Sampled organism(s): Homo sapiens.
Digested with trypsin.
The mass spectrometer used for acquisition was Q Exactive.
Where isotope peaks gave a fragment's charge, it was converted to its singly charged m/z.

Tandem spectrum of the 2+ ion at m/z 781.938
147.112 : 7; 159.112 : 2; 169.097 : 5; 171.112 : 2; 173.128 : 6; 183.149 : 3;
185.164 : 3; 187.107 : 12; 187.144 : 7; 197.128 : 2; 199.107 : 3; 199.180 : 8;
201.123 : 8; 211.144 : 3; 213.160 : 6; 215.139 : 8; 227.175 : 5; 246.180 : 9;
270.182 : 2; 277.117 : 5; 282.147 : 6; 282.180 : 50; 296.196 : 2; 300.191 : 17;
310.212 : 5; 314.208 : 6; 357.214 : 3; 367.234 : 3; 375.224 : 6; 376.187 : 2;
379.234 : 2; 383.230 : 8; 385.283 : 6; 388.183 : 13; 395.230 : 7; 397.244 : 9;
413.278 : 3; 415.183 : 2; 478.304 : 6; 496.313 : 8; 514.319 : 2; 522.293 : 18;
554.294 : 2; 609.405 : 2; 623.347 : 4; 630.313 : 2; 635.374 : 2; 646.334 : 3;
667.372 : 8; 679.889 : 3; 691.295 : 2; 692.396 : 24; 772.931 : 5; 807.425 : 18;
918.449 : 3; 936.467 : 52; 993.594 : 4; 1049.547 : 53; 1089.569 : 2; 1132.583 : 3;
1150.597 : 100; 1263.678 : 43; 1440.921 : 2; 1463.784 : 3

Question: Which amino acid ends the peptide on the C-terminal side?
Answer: K (lysine).

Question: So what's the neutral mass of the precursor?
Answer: Neutral mass = 2 × (m/z − 1.00728) = 1561.861 Da.

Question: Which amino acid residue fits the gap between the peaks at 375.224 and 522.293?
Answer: Gap of 147.069 observed, consistent with residue mass 147.068 for phenylalanine (F).

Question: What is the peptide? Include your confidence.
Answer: VSILTIEDGIFEVK
Estimated confidence: very strong

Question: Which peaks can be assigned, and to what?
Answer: 147.112 y1; 159.112 a2; 169.097 b2-H2O; 171.112 internal-GI; 173.128 internal-SI-CO; 187.107 b2; 187.144 internal-LT-CO; 197.128 internal-LT-H2O; 199.180 internal-IL-CO; 201.123 internal-SI; 215.139 internal-LT; 227.175 internal-IL; 246.180 y2; 277.117 internal-FE; 282.180 b3-H2O; 296.196 internal-SIL-H2O; 300.191 b3; 314.208 internal-SIL; 357.214 y3-H2O; 375.224 y3; 376.187 internal-FEV; 385.283 a4; 413.278 b4; 415.183 internal-IEDG; 496.313 b5-H2O; 514.319 b5; 522.293 y4; 623.347 y11-H2O++; 635.374 y5; 679.889 y12-H2O++; 692.396 y6; 772.931 precursor-H2O++; 807.425 y7; 918.449 y8-H2O; 936.467 y8; 1049.547 y9; 1132.583 y10-H2O; 1150.597 y10; 1263.678 y11; 1463.784 y13

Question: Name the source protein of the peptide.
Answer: Heat shock-related 70 kDa protein 2 (HSPA2, P54652), residues 210 to 223 (shared; other genes: 1).

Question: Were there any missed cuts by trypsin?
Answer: No, none.